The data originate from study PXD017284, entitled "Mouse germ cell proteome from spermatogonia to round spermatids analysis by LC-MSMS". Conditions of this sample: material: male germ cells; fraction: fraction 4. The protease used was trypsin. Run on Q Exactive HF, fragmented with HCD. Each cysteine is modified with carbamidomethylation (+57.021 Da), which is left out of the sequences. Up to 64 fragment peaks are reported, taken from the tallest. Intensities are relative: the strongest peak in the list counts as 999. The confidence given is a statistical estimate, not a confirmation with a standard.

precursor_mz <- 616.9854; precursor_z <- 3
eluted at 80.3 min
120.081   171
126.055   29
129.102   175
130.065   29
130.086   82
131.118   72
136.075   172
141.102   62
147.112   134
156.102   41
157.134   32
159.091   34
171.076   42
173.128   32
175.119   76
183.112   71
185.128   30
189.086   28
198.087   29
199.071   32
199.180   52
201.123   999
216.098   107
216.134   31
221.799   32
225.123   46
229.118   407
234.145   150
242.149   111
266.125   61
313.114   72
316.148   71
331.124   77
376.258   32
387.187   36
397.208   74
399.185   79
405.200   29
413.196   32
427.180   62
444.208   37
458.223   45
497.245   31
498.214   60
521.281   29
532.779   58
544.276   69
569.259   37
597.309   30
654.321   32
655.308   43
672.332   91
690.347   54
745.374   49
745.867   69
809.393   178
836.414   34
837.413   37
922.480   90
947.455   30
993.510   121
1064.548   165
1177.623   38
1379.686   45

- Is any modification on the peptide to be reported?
  Modifications to report: none.

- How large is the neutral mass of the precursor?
  That works out to 1847.934 Da: (m/z − 1.00728) × 3.

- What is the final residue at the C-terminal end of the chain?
  Lysine, i.e. K.

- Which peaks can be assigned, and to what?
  {"y1 +K": 147.112, "y2 +S": 234.145, "y3 +Y": 397.208, "y4 +F": 544.276, "y6 +HQ": 809.393, "y6^2": 405.200, "y7 +L": 922.480, "y8 +A": 993.510, "y9 +A": 1064.548, "y9^2": 532.779, "y12 +SDI": 1379.686, "y12^2": 690.347, "b2 +DL": 229.118, "b11": 1177.623, "y1-H2O": 129.102, "y1-NH3": 130.086, "y2-H2O": 216.134, "y5-NH3": 655.308, "y13-H2O^2": 745.374, "y13-NH3^2": 745.867, "a2": 201.123, "int IA-CO": 157.134, "int IA": 185.128, "int QS-H2O": 198.087, "int QS": 216.098, "int IQ": 242.149, "int HQ": 266.125, "int QSD-H2O": 313.114, "int SDI": 316.148, "int QSD": 331.124, "int SDIA": 387.187, "int IQSD": 444.208, "F immonium": 120.081, "Y immonium": 136.075}

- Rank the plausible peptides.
  DLIQSDIAALHQFYSK
Certainty: 0.99

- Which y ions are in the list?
  y1, y2, y3, y4, y6, y7, y8, y9 and y12.

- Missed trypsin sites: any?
  It has none.

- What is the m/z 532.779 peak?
  The m/z 532.779 peak is y9^2, meaning the last 9 residues (AALHQFYSK), charge 2+.

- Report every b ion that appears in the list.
  b2 and b11.